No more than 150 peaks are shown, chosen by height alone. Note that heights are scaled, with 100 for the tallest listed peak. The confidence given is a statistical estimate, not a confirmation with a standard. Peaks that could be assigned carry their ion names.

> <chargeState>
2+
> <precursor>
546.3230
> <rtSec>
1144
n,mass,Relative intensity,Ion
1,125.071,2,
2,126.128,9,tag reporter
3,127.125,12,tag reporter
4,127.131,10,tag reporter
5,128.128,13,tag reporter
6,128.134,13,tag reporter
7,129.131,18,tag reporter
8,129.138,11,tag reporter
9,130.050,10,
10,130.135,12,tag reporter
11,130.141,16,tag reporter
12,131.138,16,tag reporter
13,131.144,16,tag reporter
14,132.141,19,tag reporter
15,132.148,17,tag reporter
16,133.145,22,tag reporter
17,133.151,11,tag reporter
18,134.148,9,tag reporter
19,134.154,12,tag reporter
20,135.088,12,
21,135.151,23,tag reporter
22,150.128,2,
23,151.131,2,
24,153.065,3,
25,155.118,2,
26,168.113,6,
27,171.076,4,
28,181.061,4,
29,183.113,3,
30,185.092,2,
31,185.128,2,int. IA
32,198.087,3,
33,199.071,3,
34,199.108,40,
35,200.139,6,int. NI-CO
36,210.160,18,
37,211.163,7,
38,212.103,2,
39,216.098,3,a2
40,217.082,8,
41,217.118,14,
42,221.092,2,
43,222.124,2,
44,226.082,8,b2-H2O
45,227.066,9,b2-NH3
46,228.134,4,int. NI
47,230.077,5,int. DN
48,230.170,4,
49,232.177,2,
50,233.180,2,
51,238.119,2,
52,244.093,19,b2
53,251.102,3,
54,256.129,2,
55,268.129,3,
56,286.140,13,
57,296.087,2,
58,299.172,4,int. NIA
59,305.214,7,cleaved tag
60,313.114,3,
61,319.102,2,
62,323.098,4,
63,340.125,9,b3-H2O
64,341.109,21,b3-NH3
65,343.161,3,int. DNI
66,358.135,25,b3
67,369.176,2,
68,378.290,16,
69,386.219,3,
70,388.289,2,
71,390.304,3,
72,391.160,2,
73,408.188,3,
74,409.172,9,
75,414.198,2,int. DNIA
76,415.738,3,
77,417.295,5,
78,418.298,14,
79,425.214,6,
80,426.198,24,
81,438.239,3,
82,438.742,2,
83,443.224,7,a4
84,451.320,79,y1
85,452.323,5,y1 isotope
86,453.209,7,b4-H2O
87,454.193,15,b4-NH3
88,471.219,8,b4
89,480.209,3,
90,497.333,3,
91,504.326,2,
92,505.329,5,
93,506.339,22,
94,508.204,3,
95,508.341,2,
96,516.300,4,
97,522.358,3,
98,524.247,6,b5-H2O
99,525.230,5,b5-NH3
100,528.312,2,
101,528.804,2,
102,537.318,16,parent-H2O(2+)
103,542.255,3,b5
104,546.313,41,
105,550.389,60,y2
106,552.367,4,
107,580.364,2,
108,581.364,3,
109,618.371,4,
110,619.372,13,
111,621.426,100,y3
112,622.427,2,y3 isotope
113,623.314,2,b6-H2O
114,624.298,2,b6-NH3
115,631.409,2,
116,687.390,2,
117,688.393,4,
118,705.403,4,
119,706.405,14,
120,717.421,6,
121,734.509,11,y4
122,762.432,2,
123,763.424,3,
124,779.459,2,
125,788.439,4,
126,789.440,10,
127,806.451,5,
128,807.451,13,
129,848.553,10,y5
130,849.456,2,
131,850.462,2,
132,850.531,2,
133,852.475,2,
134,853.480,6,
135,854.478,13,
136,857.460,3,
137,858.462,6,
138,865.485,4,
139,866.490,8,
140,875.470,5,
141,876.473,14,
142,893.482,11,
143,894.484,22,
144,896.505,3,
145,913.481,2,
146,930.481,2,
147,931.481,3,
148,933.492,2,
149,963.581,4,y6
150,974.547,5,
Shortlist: {"QDNIAVK[TMTpro]": 0.99}
PTMs: a TMTpro tag on K7
Chemical formula: C41[13C]7H83N11[15N]2O15
Matched intensity: 55%
Bond coverage: 6 of 6
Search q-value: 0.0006
Organism: Mus musculus

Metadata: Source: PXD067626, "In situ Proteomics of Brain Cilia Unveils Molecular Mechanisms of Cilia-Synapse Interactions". The biological material was derived from Mus musculus. Digestion protease: trypsin. Fragmentation method: HCD.